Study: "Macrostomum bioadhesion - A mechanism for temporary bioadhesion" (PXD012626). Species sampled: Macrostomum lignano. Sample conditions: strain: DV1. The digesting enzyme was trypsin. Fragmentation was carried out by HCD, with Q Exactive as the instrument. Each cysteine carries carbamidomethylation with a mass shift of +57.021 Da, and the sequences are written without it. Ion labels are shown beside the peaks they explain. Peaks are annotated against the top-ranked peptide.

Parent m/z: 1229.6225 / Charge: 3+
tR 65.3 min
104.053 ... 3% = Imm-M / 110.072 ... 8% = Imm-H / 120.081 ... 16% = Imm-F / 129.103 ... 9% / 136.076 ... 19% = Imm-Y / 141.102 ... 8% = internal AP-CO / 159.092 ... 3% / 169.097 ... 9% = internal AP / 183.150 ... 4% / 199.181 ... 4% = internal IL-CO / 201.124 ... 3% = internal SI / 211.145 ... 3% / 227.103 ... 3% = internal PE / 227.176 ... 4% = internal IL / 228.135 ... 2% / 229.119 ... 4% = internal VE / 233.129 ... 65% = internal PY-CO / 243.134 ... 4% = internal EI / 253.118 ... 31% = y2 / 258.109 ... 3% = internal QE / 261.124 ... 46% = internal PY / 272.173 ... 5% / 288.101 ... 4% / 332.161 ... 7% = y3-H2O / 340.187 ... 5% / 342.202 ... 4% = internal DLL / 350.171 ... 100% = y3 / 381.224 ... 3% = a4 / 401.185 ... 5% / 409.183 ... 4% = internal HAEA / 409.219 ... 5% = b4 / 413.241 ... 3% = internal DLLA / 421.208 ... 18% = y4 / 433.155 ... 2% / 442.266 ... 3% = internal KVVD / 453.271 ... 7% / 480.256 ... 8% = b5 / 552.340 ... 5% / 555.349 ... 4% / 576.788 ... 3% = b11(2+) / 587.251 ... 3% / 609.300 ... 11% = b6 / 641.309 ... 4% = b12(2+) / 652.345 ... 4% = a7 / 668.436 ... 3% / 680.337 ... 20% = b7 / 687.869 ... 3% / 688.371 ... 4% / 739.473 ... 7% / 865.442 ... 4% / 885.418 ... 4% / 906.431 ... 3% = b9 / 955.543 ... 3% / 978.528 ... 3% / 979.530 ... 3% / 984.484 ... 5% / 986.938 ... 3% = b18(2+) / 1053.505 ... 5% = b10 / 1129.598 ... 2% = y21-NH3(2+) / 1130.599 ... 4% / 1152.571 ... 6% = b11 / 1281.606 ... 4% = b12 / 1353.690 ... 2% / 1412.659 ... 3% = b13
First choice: ASIHAEAPEFVEMSTDQEILETGIKVVDLLAPYA - 0.90
Mods: none
Molecular formula: C165H260N38O55S
Calculated monoisotopic mass: 3685.8437 Da
Intensity explained: 81%
Bonds covered: 13 of 33
Neutral mass: 3685.846 Da
Cleavage: one end was not made by the enzyme